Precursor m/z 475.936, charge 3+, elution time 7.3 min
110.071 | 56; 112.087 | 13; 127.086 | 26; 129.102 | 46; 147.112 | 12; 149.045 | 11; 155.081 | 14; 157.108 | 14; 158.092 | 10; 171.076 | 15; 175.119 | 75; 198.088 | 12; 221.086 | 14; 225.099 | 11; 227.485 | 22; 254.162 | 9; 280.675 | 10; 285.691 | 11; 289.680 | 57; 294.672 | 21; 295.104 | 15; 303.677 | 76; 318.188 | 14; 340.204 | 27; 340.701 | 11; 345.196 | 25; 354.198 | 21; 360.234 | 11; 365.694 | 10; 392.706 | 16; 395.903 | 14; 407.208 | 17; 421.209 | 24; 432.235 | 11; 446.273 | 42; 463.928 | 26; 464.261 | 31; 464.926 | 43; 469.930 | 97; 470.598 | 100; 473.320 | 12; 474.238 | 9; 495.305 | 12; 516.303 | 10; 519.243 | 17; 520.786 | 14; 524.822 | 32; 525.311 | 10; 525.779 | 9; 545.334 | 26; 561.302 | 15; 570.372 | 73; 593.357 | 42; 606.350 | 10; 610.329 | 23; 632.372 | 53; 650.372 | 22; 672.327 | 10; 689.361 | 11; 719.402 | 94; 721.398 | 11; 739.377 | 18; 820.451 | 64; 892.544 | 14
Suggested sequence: RKPSHTSSVSIAR [99%]
Modified residues: none; Chemical formula: C59H104N22O19; Bonds covered: 6 of 12; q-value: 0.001; Protein match: Echinoderm microtubule-associated protein-like 4 (EML4, A0AAA9S0H3); Residues: 108-120; Protein's organism: Bos taurus; Observed mass: 1424.786 Da; Order not shown by the fragments: R1-H5, S10-A12
Ions assigned: [(110.071, "imm H"), (112.087, "imm R-NH3"), (157.108, "y1-H2O"), (158.092, "y1-NH3"), (175.119, "y1"), (225.099, "SH internal"), (294.672, "b5-H2O++"), (303.677, "b5++"), (345.196, "b6-H2O++"), (354.198, "b6++"), (432.235, "b8-H2O++"), (446.273, "y4"), (469.930, "precursor-H2O+++"), (545.334, "y5"), (606.350, "b5"), (632.372, "y6"), (719.402, "y7"), (820.451, "y8")]

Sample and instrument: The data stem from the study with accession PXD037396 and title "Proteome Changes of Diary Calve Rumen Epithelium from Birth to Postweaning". The sample was sourced from Bos taurus. Sample details: strain: Holstein; material: rumen epithelium. Proteolysis: trypsin. MS/MS on Q Exactive HF, fragmentation by HCD.